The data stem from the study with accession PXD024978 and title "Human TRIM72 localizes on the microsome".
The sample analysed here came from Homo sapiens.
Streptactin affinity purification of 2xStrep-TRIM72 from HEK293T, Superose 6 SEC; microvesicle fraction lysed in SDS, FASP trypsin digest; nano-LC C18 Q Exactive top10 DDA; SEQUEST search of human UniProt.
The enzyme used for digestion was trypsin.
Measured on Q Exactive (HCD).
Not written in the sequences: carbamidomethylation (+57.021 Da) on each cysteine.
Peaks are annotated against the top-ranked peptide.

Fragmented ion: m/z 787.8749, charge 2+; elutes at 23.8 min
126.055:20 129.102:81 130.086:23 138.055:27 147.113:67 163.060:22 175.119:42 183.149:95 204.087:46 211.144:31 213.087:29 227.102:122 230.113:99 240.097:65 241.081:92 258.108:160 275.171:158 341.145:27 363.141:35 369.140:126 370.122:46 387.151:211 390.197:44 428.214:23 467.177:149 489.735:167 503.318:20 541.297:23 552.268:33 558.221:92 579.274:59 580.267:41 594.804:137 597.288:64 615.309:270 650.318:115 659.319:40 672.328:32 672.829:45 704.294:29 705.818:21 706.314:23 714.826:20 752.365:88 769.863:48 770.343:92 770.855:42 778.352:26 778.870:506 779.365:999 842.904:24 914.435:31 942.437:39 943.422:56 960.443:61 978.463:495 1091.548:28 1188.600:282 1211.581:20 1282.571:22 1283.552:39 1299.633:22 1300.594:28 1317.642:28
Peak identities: [(147.113, "y1"), (275.171, "y3"), (390.197, "y4"), (615.309, "y6"), (752.365, "y7"), (978.463, "y9"), (489.735, "y9++"), (1091.548, "y10"), (1188.600, "y11"), (594.804, "y11++"), (1317.642, "y12"), (659.319, "y12++"), (258.108, "b2"), (387.151, "b3"), (597.288, "b5"), (960.443, "b8"), (714.826, "b13++"), (129.102, "y1-H2O"), (130.086, "y1-NH3"), (1299.633, "y12-H2O"), (650.318, "y12-H2O++"), (240.097, "b2-H2O"), (241.081, "b2-NH3"), (369.140, "b3-H2O"), (370.122, "b3-NH3"), (467.177, "b4-NH3"), (579.274, "b5-H2O"), (580.267, "b5-NH3"), (942.437, "b8-H2O"), (943.422, "b8-NH3"), (1282.571, "b11-H2O"), (1283.552, "b11-NH3"), (705.818, "b13-H2O++"), (706.314, "b13-NH3++"), (230.113, "a2"), (778.870, "precursor-H2O++"), (779.365, "precursor-NH3++"), (183.149, "internal PL-CO"), (211.144, "internal PL"), (227.102, "internal EP"), (341.145, "internal PQD"), (704.294, "internal PEHPQD")]
Assignment: QEEPLPEHPQDGAK
Assignment confidence: 99%
Mods: none
Monoisotopic mass: 1573.7372 Da
Share of listed intensity explained: 87%
Bond coverage: 9 of 13
Protein: Multidrug and toxin extrusion protein 1 (SLC47A1, Q96FL8)
Species: Homo sapiens
Measured neutral mass: 1573.735 Da
Order not fixed by the main ion series: Q1-E2, P6-E7, P9-Q10, G12-A13